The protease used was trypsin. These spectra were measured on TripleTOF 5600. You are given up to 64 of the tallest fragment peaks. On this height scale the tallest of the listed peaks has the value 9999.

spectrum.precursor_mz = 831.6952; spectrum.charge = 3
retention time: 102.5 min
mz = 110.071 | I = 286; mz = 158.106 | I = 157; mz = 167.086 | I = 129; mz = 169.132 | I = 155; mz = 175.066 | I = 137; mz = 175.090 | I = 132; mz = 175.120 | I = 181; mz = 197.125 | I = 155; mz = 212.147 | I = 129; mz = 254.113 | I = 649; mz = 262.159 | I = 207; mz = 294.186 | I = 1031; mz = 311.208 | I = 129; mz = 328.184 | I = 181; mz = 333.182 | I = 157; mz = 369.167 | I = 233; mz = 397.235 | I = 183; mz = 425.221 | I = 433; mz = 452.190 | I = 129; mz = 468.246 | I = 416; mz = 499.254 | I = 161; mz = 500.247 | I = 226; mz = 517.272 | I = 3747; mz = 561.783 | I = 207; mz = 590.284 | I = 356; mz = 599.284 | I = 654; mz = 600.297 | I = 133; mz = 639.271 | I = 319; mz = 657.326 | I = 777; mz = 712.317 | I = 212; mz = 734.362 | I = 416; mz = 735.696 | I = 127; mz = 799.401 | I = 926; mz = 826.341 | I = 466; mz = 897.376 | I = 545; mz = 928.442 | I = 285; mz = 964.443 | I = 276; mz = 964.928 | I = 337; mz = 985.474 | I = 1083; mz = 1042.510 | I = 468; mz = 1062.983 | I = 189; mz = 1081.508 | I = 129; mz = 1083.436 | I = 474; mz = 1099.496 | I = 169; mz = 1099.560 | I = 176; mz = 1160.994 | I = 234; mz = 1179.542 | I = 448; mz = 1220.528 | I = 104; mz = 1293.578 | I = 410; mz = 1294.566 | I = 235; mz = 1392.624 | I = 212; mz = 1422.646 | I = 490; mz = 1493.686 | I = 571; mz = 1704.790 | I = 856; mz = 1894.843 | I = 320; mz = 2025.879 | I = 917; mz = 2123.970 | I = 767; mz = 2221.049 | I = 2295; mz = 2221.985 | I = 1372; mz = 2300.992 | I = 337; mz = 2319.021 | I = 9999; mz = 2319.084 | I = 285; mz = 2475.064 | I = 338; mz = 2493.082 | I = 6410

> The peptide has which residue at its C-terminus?
R, arginine.

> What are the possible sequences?
SSPPVMTTNSVDGHGEAAAS[Phospho]PSASR (confidence 0.99)

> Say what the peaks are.
H immonium 110.071 | y1 175.120 | b3-H2O 254.113 | y3 333.182 | internal PPVM 425.221 | b5 468.246 | y5-H2O 499.254 | y5-NH3 500.247 | y5 517.272 | y13-H3PO4++ 590.284 | b6 599.284 | y13++ 639.271 | y7-H3PO4 657.326 | y9-H3PO4 799.401 | y8 826.341 | y9 897.376 | y10-H3PO4 928.442 | y20-H3PO4++ 964.443 | y11-H3PO4 985.474 | y11 1083.436 | y13-H3PO4 1179.542 | y12 1220.528 | y14-H3PO4 1294.566 | b14-H2O 1392.624 | y22-H3PO4 2123.970 | y23-H3PO4 2221.049 | y22 2221.985 | b24-H2O 2300.992 | y23 2319.021 | p 2493.082

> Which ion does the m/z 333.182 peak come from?
The peak at m/z 333.182 comes from y3, that is, the last 3 residues (ASR), charge 1+.

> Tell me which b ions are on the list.
b5 and b6.